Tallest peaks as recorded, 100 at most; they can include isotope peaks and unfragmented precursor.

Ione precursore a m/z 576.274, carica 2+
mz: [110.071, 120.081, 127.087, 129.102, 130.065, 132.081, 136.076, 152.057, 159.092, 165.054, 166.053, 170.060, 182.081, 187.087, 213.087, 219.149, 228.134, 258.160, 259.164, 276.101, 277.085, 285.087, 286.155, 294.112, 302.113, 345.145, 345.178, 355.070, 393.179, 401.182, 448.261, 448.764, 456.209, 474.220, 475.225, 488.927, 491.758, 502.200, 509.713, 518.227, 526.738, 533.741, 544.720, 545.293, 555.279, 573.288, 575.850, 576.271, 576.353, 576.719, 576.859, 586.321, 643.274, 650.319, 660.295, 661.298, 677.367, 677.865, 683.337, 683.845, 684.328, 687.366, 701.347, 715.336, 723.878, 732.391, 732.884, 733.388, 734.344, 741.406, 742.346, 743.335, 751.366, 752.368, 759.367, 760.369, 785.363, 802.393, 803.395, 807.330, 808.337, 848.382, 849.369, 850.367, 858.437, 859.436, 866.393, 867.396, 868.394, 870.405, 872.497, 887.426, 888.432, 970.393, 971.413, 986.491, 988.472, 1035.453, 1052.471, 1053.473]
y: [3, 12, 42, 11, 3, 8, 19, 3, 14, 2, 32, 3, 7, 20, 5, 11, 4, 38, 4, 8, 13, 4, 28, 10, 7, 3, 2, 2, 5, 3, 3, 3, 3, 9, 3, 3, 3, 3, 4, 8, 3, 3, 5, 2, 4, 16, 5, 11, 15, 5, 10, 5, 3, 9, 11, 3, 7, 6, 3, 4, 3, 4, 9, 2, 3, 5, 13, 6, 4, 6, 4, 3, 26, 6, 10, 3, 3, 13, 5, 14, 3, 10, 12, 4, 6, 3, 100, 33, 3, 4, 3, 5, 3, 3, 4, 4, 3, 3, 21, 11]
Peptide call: VWDTKEVQM[+15.9949]
Confidence: 0.99
Modified residues: oxidation on M9
Chemical formula: C50H78N12O17S
Share of listed intensity explained: 57%
Cleavages seen: 7 of 8
Source protein: WD repeat-containing protein 11 (WDR11, Q9BZH6)
Location: 776-784
Neutral mass: 1150.533 Da
Order not fixed by the main ion series: K5-E6
Matched peaks: 866.39: y7 | 258.16: a2 | 867.40: y7 isotope | 166.05: y1 | 286.16: b2 | 751.37: y6 | 1052.47: y8 | 159.09: immonium W | 277.09: y2-NH3 | 802.39: y7-CH4SO | 849.37: y7-NH3 | 1053.47: y8 isotope | 576.27: prec++ | 759.37: b6 | 294.11: y2 | 848.38: y7-H2O | 650.32: y5 | 474.22: internal-DTKE | 518.23: y8-NH3++ | 276.10: y2-H2O | 302.11: internal-WD | 752.37: y6 isotope | 858.44: b7 | 803.40: y7-CH4SO isotope | 586.32: y5-CH4SO | 393.18: y3 | 687.37: y6-CH4SO | 259.16: a2 isotope | 850.37: y7-NH3 isotope | 986.49: b8 | 734.34: y6-NH3 | 228.13: internal-VQ | 742.35: b6-NH3 | 1035.45: y8-NH3 | 988.47: y8-CH4SO | 526.74: y8++ | 859.44: b7 isotope | 475.23: internal-DTKE isotope | 401.18: b3 | 760.37: b6 isotope | 868.39: y7 2nd isotope | 345.18: internal-DTK

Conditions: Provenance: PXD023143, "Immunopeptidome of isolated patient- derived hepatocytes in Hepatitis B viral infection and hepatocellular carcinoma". The sample originates from Homo sapiens. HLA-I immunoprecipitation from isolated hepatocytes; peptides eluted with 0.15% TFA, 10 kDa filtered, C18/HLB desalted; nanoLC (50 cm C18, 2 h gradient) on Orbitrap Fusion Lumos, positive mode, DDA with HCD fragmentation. Experimental condition: extract: HLA-I bound peptides (immunoprecipitation). The analysis was done without digesting the sample with a protease. For these measurements the instrument was Orbitrap Fusion Lumos and fragmentation was done by HCD.